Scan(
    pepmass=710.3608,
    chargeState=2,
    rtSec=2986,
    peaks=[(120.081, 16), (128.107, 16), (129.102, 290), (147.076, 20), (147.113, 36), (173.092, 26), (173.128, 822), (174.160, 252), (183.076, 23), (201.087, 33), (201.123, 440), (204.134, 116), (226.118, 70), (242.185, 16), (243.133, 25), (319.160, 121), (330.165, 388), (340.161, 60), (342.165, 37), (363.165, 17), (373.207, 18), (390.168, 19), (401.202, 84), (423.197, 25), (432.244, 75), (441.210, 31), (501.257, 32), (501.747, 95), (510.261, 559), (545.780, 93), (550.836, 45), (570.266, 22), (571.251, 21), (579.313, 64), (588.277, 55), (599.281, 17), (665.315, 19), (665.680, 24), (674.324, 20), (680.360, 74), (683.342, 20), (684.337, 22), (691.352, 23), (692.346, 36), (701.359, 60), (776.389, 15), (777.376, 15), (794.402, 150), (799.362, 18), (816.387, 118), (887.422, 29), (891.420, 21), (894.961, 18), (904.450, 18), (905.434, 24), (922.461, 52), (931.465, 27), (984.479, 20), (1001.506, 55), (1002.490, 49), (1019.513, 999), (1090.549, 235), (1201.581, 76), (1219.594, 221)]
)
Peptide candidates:
1. SIEAPQNTFIDGK (99%)
Modified residues: none
Chemical formula: C62H98N16O22
Monoisotopic mass: 1418.7042 Da
Precursor mass error: +2.0 ppm
Backbone bonds with an ion: 11 of 12
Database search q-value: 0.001
Precursor neutral mass: 1418.707 Da
Cleavage: one end was not made by the enzyme
Peaks accounted for: imm F (120.081) | y1-18 (129.102) | y1 (147.113) | int(EA-28) (173.092) | a2 (173.128) | int(EA-18) (183.076) | int(EA) (201.087) | b2 (201.123) | y2 (204.134) | int(PQ) (226.118) | int(IE) (243.133) | y3 (319.160) | b3 (330.165) | int(PQN) (340.161) | int(NTF) (363.165) | a4 (373.207) | b4 (401.202) | y4 (432.244) | int(PQNT) (441.210) | y9-18(2+) (501.257) | y9-17(2+) (501.747) | y9(2+) (510.261) | y10(2+) (545.780) | y5 (579.313) | int(PQNTF) (588.277) | y6 (680.360) | parent-18(2+) (701.359) | y7-18 (776.389) | y7-17 (777.376) | y7 (794.402) | y8-18 (904.450) | y8-17 (905.434) | y8 (922.461) | y9-18 (1001.506) | y9-17 (1002.490) | y9 (1019.513) | y10 (1090.549) | y11-18 (1201.581) | y11 (1219.594)

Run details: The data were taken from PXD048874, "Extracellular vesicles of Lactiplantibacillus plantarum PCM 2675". Recorded for this sample: organism: Lactiplantibacillus plantarum; strain: PCM 2675; material: extracellular vesicles; medium: MRS agar. Proteins were digested with trypsin. What were the spectra measured on? Q Exactive HF.